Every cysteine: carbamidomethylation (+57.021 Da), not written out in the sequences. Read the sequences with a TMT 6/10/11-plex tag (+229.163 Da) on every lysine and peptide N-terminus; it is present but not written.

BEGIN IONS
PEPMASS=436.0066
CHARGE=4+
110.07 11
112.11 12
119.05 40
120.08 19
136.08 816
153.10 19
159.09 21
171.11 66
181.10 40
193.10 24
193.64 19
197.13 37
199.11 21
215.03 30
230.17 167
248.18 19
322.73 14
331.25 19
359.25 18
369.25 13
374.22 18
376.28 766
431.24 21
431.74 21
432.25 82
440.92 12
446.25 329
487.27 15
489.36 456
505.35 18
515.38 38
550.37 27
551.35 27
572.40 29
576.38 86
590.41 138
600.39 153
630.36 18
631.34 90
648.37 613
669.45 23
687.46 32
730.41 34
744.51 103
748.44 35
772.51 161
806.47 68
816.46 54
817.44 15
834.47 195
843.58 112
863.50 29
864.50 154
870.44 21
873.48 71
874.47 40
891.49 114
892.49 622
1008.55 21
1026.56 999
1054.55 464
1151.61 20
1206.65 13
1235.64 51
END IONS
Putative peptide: RFDVSGYPTLK
Probability correct: 0.50
Runners-up: RFDVSGYPTIK (prob. 0.50)
The I/L forms fit the peaks equally well.
Observed mass: 1739.997 Da
Labelled peaks for the leading candidate:
y1 376.28
y2 489.36
y3 590.41
y4 687.46
b1²⁺ 193.64
b3 648.37
b4²⁺ 374.22
b5 834.47
b6 891.49
b6²⁺ 446.25
b7 1054.55
b8 1151.61
y1-NH3 359.25
y3-H2O 572.40
y4-H2O 669.45
b3-H2O 630.36
b3-NH3 631.34
b4-NH3 730.41
b5-H2O 816.46
b5-NH3 817.44
b6-H2O 873.48
b6-NH3 874.47
a2 505.35
a5 806.47
a6 863.50
a7 1026.56
internal-PT-CO 171.11
internal-PT-H2O 181.10
internal-PT 199.11
imm(F) 120.08
imm(Y) 136.08
cleaved tag 230.17

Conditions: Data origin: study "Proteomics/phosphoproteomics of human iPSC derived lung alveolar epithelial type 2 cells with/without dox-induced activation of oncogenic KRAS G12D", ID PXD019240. Sample species: Homo sapiens. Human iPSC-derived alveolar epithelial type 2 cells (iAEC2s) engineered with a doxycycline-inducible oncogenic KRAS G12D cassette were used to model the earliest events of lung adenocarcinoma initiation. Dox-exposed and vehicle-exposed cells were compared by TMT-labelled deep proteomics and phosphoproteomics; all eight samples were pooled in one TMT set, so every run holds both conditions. Experimental condition: strain: iPSC line with NKX2-1 GFP and SFTPC tdTomato reporters; material: iPSC-derived alveolar epithelial type 2 cells; genotype: doxycycline-inducible KRAS G12D in AAVS1; extract: whole proteome; tmt mix: doxycycline vs vehicle. The proteins underwent trypsin digestion. MS/MS acquired on Q Exactive HF-X. Fragment m/z values are singly charged equivalents where a charge could be assigned, and as recorded otherwise.